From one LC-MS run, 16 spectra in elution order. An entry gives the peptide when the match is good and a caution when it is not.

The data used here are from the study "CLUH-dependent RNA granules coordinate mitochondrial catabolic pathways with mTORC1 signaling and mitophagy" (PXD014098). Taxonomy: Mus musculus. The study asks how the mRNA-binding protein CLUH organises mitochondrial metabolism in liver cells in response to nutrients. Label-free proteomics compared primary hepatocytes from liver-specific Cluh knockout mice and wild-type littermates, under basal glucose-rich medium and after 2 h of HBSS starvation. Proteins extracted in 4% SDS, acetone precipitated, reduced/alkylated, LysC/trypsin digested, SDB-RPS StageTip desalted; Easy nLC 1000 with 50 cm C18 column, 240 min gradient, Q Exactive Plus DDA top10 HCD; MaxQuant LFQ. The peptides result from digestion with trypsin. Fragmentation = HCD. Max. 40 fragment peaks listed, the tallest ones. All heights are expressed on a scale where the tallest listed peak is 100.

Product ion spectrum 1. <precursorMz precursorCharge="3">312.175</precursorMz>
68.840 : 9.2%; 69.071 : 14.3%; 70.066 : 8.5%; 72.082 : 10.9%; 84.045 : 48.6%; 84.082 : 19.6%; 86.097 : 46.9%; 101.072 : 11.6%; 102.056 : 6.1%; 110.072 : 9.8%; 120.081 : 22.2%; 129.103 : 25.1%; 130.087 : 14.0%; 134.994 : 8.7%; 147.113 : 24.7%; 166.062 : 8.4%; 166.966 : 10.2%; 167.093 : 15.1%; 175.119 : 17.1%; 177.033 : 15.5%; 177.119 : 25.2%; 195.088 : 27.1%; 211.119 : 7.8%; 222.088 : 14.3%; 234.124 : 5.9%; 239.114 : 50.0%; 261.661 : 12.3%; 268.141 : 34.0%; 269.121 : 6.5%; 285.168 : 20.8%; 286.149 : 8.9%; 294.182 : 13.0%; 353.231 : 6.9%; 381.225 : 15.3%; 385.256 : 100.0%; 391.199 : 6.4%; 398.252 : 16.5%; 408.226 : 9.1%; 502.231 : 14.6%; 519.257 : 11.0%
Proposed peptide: ERIQNFK
Est. probability: 0.90
Matched peaks: imm(E-H2O) 84.045, imm(L/I) 86.097, b2-H2O 268.141, y1-H2O 129.103, y1 147.113, imm(F) 120.081, imm(K-NH3) 84.082, int. RIQ 398.252, b3-H2O 381.225, y1-NH3 130.087, y2 294.182, imm(Q) 101.072, y4-NH3 519.257, y3 408.226, b2 286.149, b2-NH3 269.121, y3-NH3 391.199, a1 102.056

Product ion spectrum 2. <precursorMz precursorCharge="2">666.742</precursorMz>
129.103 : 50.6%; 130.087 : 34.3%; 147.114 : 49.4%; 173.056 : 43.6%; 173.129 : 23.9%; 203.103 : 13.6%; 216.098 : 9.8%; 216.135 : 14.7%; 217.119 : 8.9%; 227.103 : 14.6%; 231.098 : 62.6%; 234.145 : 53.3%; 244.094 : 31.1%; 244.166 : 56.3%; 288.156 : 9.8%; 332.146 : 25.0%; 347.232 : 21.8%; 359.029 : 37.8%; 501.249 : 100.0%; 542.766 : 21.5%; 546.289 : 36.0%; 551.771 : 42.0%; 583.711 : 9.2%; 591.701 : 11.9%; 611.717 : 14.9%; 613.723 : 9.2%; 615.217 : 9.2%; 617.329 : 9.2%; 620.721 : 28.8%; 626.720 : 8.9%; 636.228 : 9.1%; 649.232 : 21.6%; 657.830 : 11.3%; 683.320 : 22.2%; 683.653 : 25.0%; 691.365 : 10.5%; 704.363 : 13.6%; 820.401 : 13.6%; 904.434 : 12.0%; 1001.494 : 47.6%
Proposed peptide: no peptide assigned

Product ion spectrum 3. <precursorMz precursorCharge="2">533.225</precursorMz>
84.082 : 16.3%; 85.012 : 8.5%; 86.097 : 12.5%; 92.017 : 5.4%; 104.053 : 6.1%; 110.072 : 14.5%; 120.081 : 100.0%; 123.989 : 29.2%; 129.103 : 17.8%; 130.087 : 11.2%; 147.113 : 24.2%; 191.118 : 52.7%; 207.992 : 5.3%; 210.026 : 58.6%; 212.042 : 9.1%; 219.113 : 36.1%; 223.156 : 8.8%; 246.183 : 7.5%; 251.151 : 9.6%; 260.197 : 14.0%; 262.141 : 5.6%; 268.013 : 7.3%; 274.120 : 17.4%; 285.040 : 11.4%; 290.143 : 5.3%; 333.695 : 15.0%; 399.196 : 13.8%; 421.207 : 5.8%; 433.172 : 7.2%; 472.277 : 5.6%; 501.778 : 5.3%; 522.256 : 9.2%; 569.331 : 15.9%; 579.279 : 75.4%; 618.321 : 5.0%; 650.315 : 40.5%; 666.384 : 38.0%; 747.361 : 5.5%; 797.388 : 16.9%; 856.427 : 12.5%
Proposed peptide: no reliable match

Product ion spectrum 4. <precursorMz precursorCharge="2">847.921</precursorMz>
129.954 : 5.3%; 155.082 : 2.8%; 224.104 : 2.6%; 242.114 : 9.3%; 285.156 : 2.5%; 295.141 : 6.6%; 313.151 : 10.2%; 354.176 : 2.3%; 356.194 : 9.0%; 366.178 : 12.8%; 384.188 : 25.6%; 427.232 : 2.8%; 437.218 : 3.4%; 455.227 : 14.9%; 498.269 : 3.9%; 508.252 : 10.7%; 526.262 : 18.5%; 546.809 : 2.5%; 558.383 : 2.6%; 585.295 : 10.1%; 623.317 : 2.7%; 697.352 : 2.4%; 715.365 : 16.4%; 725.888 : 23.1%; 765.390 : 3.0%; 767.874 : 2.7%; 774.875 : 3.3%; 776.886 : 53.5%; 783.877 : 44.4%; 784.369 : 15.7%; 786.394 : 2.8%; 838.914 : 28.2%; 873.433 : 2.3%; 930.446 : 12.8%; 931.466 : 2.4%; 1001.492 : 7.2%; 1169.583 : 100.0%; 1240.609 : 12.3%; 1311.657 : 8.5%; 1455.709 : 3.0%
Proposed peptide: SPRQGPYFQPRNTF
Est. probability: 0.40
Matched peaks: y9 1169.583, y9++ 585.295, b13++ 765.390, b7 786.394

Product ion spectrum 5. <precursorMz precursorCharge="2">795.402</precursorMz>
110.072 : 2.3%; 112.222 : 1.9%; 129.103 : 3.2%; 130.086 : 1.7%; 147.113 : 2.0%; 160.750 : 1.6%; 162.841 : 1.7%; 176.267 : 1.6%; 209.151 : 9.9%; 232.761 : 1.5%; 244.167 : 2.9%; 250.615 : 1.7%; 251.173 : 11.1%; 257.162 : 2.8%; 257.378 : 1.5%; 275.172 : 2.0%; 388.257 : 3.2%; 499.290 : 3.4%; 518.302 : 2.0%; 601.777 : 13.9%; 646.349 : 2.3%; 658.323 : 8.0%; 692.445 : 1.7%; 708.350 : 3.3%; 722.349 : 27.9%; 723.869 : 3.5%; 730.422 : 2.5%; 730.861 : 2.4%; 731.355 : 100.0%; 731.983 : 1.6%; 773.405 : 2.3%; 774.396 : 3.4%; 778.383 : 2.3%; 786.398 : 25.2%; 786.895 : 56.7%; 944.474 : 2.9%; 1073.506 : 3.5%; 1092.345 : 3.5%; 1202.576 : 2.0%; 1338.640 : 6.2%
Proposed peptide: RRIEEMEEELQK
Est. probability: 0.80
Matched peaks: precursor-NH3++ 786.895, b11++ 722.349, precursor-H2O++ 786.398, b9++ 601.777, b10++ 658.323, b8 1073.506, y4-H2O 499.290, y11-H2O++ 708.350, y3 388.257, y1-H2O 129.103, b7 944.474, y2-H2O 257.162, y5 646.349, y1 147.113, y2 275.172, y1-NH3 130.086

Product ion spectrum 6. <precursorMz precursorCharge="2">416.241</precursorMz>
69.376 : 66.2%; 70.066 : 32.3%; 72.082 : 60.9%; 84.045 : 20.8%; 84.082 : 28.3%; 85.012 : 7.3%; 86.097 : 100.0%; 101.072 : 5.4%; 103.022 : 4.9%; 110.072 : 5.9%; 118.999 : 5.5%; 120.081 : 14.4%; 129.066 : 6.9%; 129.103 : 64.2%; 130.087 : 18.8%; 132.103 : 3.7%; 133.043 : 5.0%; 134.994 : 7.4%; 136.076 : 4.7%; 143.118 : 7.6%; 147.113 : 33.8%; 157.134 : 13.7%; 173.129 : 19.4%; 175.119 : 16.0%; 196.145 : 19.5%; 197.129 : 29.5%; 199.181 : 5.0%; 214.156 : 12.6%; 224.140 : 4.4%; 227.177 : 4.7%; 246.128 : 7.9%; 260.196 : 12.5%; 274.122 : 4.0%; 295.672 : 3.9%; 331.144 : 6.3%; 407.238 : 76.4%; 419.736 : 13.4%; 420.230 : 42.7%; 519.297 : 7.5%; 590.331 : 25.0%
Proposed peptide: QLAVC(cam)LK
Est. probability: 0.90
Matched peaks: imm(L/I) 86.097, precursor-H2O++ 407.238, y1-H2O 129.103, imm(V) 72.082, y3 420.230, y1 147.113, imm(K-NH3) 84.082, y5 590.331, imm(Q-NH3) 84.045, y1-NH3 130.087, a2 214.156, y2 260.196, int. C(cam)L-CO 246.128, y4 519.297, int. AVC(cam) 331.144, a1 101.072, imm(C(cam)) 133.043, b2-H2O 224.140, int. C(cam)L 274.122, y5++ 295.672

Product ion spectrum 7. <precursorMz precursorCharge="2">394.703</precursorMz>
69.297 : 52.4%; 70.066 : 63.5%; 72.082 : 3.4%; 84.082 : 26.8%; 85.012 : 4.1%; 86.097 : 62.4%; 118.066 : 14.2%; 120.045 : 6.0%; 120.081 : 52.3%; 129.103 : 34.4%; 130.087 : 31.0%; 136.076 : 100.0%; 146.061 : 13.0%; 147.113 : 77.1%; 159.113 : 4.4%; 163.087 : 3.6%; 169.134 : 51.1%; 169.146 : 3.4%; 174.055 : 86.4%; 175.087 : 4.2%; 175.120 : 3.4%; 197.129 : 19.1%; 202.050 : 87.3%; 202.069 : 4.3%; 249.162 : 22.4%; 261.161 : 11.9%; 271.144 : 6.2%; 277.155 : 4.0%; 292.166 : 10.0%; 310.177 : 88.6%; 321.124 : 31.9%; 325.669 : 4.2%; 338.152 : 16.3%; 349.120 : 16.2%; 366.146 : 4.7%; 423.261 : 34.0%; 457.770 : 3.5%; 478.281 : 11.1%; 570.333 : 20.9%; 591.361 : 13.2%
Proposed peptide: unassigned

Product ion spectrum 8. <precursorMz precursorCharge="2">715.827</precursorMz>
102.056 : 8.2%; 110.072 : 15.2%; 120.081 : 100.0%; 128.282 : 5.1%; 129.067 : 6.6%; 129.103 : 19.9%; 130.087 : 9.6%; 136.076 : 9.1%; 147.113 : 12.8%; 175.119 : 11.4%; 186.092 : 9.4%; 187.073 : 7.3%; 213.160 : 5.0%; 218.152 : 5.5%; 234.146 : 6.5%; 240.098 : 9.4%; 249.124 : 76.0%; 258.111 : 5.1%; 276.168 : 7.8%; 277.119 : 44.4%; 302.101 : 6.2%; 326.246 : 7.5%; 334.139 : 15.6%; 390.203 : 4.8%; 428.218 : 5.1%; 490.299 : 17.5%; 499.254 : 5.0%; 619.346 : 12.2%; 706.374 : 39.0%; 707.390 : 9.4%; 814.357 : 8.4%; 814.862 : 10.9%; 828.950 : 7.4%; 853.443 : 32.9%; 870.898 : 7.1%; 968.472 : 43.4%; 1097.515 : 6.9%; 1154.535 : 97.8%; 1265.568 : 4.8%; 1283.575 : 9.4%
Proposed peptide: unknown

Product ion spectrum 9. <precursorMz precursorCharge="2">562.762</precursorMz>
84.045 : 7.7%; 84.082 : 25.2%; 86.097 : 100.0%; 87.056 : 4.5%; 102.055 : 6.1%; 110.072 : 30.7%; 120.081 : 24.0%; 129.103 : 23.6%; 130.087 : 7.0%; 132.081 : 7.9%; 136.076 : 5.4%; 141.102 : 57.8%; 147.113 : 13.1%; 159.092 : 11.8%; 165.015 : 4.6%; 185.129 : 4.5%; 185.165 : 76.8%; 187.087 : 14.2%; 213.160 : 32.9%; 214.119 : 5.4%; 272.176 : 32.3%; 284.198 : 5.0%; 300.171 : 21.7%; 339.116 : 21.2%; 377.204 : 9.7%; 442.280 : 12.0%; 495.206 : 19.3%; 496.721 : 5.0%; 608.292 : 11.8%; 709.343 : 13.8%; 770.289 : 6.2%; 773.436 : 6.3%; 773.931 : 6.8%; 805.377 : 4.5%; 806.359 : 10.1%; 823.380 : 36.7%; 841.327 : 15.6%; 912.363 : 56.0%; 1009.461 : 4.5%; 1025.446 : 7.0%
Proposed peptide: unassigned

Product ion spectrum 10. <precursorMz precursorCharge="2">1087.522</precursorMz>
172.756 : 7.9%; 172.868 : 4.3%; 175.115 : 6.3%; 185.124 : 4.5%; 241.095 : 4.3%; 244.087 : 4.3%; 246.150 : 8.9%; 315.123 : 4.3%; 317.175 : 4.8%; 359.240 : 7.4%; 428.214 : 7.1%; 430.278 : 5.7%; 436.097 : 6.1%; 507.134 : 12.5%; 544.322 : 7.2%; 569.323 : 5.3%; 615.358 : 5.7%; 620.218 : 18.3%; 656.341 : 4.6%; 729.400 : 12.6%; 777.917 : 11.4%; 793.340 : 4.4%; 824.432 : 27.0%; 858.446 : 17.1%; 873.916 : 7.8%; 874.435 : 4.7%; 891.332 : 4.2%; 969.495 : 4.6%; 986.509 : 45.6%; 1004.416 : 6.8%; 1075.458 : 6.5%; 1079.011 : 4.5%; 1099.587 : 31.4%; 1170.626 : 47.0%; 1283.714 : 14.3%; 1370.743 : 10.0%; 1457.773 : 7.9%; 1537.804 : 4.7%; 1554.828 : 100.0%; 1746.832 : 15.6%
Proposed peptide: not identified

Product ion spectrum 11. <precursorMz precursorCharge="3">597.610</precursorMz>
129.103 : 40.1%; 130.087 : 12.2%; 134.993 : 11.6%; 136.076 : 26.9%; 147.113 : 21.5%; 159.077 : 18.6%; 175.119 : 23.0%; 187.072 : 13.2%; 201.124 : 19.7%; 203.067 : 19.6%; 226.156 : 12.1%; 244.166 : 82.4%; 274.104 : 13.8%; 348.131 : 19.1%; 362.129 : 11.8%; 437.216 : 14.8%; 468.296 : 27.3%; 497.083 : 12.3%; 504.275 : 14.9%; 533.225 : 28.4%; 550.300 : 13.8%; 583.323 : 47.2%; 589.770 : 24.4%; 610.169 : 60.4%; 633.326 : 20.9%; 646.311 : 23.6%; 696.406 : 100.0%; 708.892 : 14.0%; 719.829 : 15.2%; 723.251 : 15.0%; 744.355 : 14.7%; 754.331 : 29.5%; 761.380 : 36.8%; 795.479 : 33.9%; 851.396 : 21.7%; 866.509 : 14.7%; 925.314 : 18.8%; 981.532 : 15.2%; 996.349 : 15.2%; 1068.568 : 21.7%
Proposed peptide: no peptide assigned

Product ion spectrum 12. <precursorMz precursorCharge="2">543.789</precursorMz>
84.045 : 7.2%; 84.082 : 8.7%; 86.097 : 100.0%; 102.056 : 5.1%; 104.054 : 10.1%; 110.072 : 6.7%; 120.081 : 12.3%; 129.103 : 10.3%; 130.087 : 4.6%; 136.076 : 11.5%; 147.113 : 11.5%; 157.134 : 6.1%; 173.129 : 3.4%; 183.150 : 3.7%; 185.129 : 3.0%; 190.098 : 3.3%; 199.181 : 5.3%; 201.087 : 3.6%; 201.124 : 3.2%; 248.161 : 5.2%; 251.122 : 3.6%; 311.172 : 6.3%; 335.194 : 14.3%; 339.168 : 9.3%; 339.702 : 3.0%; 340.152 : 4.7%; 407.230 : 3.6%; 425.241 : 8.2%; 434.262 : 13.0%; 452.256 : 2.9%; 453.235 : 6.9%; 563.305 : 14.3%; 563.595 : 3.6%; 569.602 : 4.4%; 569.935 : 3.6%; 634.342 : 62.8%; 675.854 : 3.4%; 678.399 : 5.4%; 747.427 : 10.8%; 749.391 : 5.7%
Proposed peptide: (pyro)-QDLATLDVTK
Est. probability: 0.30
Matched peaks: imm(L/I) 86.097, y1 147.113, y7 747.427, y1-H2O 129.103, imm(K-NH3) 84.082, a1 84.045, y2 248.161, b3 340.152, y1-NH3 130.087

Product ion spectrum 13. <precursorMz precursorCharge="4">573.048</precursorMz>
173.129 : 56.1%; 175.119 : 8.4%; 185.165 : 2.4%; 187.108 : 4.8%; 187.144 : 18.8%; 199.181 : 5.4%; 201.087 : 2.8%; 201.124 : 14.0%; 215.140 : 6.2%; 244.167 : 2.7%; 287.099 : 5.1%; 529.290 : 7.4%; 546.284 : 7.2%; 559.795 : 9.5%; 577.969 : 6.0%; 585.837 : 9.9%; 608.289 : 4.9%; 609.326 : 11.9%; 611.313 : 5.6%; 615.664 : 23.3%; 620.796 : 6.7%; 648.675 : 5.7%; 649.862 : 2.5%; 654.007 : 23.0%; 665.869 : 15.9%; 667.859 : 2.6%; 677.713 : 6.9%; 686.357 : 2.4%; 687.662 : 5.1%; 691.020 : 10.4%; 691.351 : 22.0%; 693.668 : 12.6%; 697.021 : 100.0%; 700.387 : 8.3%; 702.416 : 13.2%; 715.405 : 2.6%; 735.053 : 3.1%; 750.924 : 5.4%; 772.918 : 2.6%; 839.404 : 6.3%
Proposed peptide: SLEDLNRQLEQQVEEFRR
Est. probability: 0.60
Matched peaks: y16+++ 697.021, a2 173.129, y14+++ 615.664, y15+++ 654.007, b2 201.124, y1 175.119, y8++ 546.284, y13+++ 577.969

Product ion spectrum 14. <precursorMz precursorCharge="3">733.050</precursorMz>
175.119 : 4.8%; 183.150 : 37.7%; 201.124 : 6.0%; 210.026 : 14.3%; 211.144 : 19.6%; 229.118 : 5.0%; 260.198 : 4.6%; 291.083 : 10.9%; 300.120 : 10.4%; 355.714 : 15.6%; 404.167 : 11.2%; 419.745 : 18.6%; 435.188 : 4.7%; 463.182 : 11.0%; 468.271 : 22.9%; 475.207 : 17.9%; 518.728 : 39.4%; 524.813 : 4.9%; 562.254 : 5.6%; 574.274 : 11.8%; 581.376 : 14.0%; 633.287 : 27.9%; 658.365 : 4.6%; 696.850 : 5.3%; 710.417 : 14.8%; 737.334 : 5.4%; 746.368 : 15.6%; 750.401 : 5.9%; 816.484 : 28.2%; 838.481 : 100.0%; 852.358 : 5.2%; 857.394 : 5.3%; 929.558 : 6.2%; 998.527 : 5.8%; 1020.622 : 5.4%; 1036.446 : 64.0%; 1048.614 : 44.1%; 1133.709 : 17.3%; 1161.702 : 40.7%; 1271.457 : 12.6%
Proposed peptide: none found

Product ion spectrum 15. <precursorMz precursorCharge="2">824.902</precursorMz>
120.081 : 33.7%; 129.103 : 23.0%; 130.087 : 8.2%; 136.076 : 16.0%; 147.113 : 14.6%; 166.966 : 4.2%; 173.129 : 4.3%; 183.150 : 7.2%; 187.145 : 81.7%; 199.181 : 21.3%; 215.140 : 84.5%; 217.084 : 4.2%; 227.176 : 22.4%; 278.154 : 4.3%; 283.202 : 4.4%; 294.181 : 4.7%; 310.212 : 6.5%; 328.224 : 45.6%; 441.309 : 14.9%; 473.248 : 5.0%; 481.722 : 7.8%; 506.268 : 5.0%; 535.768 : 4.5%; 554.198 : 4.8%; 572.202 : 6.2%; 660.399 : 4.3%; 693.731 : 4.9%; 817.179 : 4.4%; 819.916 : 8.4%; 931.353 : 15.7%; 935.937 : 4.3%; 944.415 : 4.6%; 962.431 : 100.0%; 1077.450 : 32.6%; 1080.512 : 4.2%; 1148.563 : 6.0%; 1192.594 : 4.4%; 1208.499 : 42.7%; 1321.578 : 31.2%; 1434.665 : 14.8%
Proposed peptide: not identified

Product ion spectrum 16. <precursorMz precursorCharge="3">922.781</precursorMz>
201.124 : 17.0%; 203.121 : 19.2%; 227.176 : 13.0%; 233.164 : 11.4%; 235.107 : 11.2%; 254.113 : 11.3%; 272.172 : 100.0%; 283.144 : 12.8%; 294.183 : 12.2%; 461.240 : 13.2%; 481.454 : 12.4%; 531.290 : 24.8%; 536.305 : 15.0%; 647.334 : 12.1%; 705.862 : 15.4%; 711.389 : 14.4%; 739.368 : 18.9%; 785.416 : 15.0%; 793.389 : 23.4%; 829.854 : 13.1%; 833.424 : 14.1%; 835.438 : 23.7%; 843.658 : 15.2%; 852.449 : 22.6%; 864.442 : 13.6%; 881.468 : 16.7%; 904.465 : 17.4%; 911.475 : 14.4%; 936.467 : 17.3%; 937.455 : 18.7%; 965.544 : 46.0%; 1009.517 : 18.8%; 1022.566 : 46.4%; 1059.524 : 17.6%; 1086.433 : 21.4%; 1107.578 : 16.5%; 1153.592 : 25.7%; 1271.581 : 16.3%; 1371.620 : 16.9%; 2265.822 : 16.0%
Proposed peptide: not identified